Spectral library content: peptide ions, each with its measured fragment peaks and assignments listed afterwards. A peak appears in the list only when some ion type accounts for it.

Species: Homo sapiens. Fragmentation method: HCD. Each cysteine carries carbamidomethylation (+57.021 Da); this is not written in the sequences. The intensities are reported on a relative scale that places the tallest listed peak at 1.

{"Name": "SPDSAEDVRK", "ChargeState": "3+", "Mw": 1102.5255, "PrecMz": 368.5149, "peak_list": [[102.055,0.23,"Imm-E"],[112.087,0.09,"Imm-R-17"],[129.102,1.00,"y1-18"],[130.086,0.59,"y1-17"],[147.113,0.89,"y1"],[157.097,0.33,"a2"],[185.092,0.26,"b2"],[201.644,0.44,"y3(2+)"],[259.158,0.08,"y4(2+)"],[282.108,0.07,"b3-18"],[300.118,0.14,"b3"],[303.213,0.12,"y2"],[339.505,0.24,"y9(3+)"],[350.190,0.06,"y6-18(2+)"],[371.156,0.08,"internal PDSA"],[402.281,0.42,"y3"],[402.713,0.23,"y7(2+)"],[451.221,0.08,"y8-18(2+)"],[460.228,0.23,"y8(2+)"],[508.751,0.07,"y9(2+)"],[517.309,0.24,"y4"],[646.349,0.27,"y5"],[717.386,0.19,"y6"],[804.416,0.09,"y7"]]}
Conf.: confident, 99%

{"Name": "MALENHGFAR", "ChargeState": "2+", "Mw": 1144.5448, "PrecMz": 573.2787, "peak_list": [[104.053,0.32,"Imm-M"],[110.072,0.14,"Imm-H"],[120.081,0.05,"Imm-F"],[157.134,0.13,"internal AL-28"],[175.090,0.76,"a2"],[175.119,0.32,"y1"],[185.129,0.10,"internal AL"],[203.085,1.00,"b2"],[215.139,0.05,"internal LE-28"],[229.130,0.05,"y2-17"],[243.134,0.14,"internal LE"],[246.156,0.10,"y2"],[294.156,0.12,"y5(2+)"],[314.172,0.03,"internal ALE"],[316.169,0.20,"b3"],[342.663,0.04,"y6-17(2+)"],[351.177,0.10,"y6(2+)"],[357.177,0.03,"internal LEN"],[381.152,0.03,"internal ENH"],[393.226,0.05,"y3"],[406.692,0.10,"y7-18(2+)"],[407.186,0.11,"y7-17(2+)"],[415.698,0.18,"y7(2+)"],[445.212,0.04,"b4"],[450.246,0.68,"y4"],[463.727,0.04,"y8-17(2+)"],[472.241,0.55,"y8(2+)"],[499.246,0.12,"y9-17(2+)"],[507.759,0.31,"y9(2+)"],[564.768,0.21,"precursor-17(2+)"],[587.304,0.47,"y5"],[668.318,0.10,"a6"],[684.320,0.10,"y6-17"],[696.311,0.04,"b6"],[701.348,0.73,"y6"],[812.382,0.11,"y7-18"],[813.367,0.14,"y7-17"],[830.390,0.81,"y7"],[900.402,0.03,"b8"],[926.453,0.06,"y8-17"],[943.474,0.52,"y8"],[1014.508,0.27,"y9"]]}
Conf.: confident, 99%